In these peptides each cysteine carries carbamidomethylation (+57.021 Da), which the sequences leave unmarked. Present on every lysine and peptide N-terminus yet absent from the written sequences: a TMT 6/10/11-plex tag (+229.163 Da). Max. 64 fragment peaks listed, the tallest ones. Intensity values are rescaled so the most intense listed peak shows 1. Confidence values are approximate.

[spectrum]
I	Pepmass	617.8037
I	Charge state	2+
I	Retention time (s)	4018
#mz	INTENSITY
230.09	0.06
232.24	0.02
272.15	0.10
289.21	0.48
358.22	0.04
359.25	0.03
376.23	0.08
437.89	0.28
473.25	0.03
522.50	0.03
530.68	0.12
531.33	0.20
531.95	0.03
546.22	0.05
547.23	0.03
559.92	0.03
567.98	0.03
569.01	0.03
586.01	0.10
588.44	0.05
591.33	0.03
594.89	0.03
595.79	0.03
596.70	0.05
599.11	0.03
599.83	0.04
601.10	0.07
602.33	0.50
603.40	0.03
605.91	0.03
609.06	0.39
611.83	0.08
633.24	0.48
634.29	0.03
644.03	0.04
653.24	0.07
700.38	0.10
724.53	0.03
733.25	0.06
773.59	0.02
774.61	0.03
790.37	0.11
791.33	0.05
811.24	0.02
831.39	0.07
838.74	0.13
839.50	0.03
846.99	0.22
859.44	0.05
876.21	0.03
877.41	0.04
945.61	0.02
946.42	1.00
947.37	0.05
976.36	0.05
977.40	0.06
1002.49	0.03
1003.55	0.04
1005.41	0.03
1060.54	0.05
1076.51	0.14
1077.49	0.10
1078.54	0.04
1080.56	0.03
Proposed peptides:
- ENQVMDNR, 99%
Matched intensity: 36%; Cleavages seen: 5 of 7; Precursor neutral mass: 1233.593 Da; Peptide ends: one end was not made by the enzyme; Order taken from the database: E1-N2, Q3-V4
Annotated peaks: y2-NH3 at 272.15, y2 at 289.21, b2 at 473.25, p-H2O++ at 609.06, b4 at 700.38, b5 at 831.39, y7-NH3 at 859.44, b6 at 946.42, b6 isotope at 947.37, b7 at 1060.54

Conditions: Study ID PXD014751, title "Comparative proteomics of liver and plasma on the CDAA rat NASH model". Sampled organism(s): Rattus norvegicus. Conditions of this sample: strain: Han Wistar (RjHan:WI); time: 12 weeks on diet; diet: CDAA and CSAA animals mixed in one TMT plex. Digestion was done with trypsin. Run on Orbitrap Fusion Lumos, fragmented with CID. Fragment tolerance: 0.5 m/z.